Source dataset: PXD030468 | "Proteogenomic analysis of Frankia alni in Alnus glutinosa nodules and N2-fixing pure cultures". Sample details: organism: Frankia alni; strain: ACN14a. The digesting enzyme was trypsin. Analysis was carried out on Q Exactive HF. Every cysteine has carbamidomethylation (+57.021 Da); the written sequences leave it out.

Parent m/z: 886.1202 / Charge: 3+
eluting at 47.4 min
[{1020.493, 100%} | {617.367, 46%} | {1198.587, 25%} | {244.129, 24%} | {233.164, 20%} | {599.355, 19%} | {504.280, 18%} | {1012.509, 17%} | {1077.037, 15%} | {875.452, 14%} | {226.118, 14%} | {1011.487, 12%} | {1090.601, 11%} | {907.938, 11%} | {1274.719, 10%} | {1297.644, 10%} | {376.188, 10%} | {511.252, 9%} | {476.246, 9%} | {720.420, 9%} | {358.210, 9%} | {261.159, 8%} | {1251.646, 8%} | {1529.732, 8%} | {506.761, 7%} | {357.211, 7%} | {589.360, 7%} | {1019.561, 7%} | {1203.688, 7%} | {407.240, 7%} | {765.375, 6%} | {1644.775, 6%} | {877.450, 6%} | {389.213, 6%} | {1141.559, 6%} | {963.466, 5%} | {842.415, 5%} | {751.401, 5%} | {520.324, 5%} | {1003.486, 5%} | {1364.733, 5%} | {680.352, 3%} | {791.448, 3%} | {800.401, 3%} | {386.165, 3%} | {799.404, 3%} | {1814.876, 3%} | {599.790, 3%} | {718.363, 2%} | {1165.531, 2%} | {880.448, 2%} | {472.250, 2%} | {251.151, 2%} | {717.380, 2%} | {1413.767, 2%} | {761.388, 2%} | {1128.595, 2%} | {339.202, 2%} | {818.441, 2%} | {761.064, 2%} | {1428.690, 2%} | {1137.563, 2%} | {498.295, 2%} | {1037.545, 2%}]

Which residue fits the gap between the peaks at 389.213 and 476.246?
The gap amounts to 87.033; the matching residue is serine (S) at residue mass 87.032.

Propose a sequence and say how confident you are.
FIDKLPQGLDTMVGEHGTQLSGGQK
Reliability: firm

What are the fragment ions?
mz,ion
1020.493,y20 2+
617.367,b5
1198.587,y12
244.129,b4-NH3 2+
233.164,a2
599.355,b5-H2O
504.280,b4
1012.509,y10
1077.037,y21 2+
875.452,y9
226.118,internal PQ
1011.487,y20-H2O 2+
907.938,y18 2+
1297.644,y13
376.188,b3
511.252,internal PQGLD
476.246,y5
261.159,b2
1529.732,y15
506.761,y10 2+
357.211,internal IDK
765.375,y15 2+
1644.775,y16
389.213,y4
1141.559,y11
963.466,y19-NH3 2+
680.352,b12 2+
799.404,y23 3+
1814.876,y18
599.790,y12 2+
880.448,prec-NH3 3+
717.380,y7
339.202,internal LPQ
818.441,y8
1428.690,y14
Probable second peptide in the scan: AAQDIALADLAPTHPIR/2 at m/z 886.99, with b4 386.165, y6 720.420, y7 791.448, y9 1019.561, y10 1090.601, y11 1203.688, y12 1274.719